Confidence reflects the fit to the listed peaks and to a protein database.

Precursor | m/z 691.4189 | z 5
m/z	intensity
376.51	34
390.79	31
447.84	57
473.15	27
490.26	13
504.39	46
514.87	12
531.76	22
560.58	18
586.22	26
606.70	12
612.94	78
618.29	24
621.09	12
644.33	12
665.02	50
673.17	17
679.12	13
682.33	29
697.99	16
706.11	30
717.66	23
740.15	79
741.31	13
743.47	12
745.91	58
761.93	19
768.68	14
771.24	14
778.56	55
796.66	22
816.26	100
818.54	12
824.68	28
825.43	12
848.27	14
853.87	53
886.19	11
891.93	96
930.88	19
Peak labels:
m/z 514.87: y7(2+)
m/z 612.94: y9(2+)
m/z 697.99: y11(2+)
m/z 761.93: y12(2+)
m/z 818.54: y13(2+)
m/z 621.09: y15(3+)
m/z 740.15: y16(3+)
m/z 778.56: y17(3+)
m/z 853.87: y19(3+)
m/z 891.93: y20(3+)
m/z 473.15: b2
m/z 586.22: b3
m/z 390.79: b4(2+)
m/z 447.84: b5(2+)
m/z 504.39: b6(2+)
m/z 618.29: b8(2+)
m/z 816.26: y5 or y18(3+)
Proposed sequence: [+229.1629]-NELH[+57.0215]NLLDK[+229.1629]PQLQGIPVLVLGNK[+229.1629]R (confidence 90%)
Elemental formula: C147[13C]12H269N40[15N]3O41 | Theoretical neutral mass: 3452.0600 Da | Precursor mass error: -0.5 ppm | Intensity explained: 60% | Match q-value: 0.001 | Precursor neutral mass: 3452.058 Da

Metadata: Species: Mus musculus. Peptides were generated by digestion with trypsin. Peptide fragmentation: CID. Expect fragment mass errors of up to 0.5 m/z.